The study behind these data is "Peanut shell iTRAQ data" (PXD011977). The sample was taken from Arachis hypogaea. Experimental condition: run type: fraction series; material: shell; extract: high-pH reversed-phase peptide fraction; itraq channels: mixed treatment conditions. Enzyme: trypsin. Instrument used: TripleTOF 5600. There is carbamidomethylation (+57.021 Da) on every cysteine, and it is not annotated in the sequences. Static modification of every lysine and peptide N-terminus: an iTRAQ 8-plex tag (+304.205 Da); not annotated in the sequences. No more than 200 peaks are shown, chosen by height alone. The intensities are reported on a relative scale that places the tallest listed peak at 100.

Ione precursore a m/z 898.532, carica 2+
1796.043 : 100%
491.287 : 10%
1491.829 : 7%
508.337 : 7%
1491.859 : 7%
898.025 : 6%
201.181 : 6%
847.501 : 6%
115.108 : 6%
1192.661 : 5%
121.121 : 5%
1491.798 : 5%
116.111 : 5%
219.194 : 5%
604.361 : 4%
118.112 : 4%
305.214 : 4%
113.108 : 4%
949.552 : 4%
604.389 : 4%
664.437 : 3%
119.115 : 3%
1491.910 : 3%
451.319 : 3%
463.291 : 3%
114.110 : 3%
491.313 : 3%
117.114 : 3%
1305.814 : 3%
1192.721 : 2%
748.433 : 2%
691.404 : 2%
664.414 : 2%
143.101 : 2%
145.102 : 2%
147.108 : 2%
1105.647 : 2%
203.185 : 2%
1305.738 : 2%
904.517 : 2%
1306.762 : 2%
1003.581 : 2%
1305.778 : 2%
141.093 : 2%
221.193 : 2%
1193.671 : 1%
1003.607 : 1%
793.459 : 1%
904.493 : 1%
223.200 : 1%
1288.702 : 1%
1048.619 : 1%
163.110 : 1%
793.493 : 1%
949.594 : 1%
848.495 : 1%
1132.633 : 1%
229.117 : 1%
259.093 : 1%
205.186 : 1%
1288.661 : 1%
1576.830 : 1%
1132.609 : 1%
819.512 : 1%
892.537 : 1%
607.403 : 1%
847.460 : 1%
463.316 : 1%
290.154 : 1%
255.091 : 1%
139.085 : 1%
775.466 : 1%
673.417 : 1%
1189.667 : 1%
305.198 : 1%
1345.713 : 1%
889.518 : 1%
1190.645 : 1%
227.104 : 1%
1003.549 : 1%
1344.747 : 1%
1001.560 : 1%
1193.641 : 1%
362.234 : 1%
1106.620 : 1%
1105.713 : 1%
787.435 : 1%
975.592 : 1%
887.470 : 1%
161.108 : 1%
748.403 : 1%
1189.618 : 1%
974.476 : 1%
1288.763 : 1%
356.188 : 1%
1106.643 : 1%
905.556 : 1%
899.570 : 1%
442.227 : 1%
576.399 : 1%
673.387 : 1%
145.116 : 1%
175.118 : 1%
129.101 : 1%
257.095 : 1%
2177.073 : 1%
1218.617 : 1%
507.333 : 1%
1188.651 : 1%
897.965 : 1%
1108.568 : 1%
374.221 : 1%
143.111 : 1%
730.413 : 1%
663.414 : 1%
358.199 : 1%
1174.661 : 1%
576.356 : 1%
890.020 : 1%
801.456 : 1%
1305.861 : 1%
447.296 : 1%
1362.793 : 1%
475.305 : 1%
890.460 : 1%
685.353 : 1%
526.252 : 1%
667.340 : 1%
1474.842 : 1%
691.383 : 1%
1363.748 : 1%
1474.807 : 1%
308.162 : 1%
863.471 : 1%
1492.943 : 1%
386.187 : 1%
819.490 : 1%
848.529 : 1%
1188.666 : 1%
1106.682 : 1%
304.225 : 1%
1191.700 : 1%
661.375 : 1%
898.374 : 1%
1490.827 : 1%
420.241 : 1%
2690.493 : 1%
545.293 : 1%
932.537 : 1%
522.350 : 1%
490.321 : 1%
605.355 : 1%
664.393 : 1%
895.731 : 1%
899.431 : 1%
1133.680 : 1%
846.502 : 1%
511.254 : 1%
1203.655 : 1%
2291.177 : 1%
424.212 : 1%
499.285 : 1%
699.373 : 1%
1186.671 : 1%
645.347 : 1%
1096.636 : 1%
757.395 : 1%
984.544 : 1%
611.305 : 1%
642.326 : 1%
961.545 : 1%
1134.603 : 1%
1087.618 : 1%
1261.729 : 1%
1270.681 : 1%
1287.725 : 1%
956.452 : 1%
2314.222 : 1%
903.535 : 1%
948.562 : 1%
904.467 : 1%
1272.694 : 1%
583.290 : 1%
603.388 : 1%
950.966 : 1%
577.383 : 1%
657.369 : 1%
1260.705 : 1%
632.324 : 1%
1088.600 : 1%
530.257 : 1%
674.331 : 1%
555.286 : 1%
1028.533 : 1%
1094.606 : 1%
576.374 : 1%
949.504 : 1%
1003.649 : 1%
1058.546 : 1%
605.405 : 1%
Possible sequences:
1. WISGVGVEGVGK, probability 99%
Chemical formula: C68[13C]14H134N20[15N]2O22
Explained intensity: 60%
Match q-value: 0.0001
Residues the ladder does not order: none
Peak assignments: 1796.04 precursor, 491.29 b1, 508.34 y2, 847.50 b5, 115.11 reporter ion, 1192.66 y10, 121.12 reporter ion, 116.11 reporter ion, 604.36 b2, 118.11 reporter ion, 305.21 cleaved tag, 113.11 reporter ion, 949.55 y7, 664.44 y4, 119.12 reporter ion, 451.32 y1, 463.29 a1, 114.11 reporter ion, 491.31 y2-NH3, 117.11 reporter ion, 748.43 b4, 691.40 b3, 1105.65 y9, 904.52 b6, 1003.58 b7, 1305.78 y11, 1193.67 y10 isotope, 793.46 y5, 1288.70 b10, 1048.62 y8, 1132.63 b8, 892.54 y6, 607.40 y3, 775.47 y5-H2O, 1189.67 b9, 1345.71 b11, 889.52 precursor-H2O 2+, 975.59 a7, 1106.64 y9 isotope, 673.39 b3-H2O, 730.41 b4-H2O, 663.41 a3, 1174.66 y10-H2O, 890.02 precursor-H2O 2+ isotope, 932.54 y7-NH3, 1087.62 y9-H2O, 1270.68 b10-H2O, 1287.73 y11-H2O, 1088.60 y9-NH3, 576.37 a2